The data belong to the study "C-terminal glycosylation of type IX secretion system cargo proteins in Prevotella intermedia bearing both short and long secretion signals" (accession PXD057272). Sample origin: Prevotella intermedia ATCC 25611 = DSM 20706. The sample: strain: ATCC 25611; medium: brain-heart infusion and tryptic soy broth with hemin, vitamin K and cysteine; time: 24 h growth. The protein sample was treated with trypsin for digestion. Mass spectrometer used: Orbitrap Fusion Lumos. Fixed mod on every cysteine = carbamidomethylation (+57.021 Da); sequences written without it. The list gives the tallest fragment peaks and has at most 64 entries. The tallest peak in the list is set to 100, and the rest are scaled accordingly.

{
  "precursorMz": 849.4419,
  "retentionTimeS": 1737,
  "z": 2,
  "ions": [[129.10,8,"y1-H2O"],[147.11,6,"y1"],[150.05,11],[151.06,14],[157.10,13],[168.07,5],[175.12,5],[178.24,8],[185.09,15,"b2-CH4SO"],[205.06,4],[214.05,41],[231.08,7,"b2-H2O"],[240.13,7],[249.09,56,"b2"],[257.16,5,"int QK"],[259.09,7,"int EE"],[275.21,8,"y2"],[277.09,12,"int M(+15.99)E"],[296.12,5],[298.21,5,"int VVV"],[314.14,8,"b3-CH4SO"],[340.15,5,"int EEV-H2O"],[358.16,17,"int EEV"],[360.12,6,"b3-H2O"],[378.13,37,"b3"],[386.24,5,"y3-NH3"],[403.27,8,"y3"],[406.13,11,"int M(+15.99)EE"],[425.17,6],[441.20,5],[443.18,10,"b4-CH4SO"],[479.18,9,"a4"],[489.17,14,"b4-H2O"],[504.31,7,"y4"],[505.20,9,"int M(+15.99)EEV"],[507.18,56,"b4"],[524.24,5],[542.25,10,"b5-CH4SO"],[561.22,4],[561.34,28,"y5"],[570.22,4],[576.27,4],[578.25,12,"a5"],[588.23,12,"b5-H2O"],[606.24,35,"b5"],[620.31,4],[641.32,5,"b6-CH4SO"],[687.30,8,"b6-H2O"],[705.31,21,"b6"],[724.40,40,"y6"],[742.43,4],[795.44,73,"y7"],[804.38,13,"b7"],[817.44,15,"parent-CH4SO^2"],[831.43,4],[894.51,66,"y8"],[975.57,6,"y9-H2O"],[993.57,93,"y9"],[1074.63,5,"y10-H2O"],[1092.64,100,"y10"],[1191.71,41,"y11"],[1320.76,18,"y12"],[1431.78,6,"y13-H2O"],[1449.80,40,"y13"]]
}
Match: TM(+15.99)EEVVVVAYGTQKK
Est. probability: 99%
Not ruled out: none in contention
Calculated monoisotopic mass: 1696.8706 Da; Mass error: -0.8 ppm; Share of listed intensity explained: 86%; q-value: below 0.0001; Neutral mass: 1696.869 Da; Stretches of unproven order: T1-M2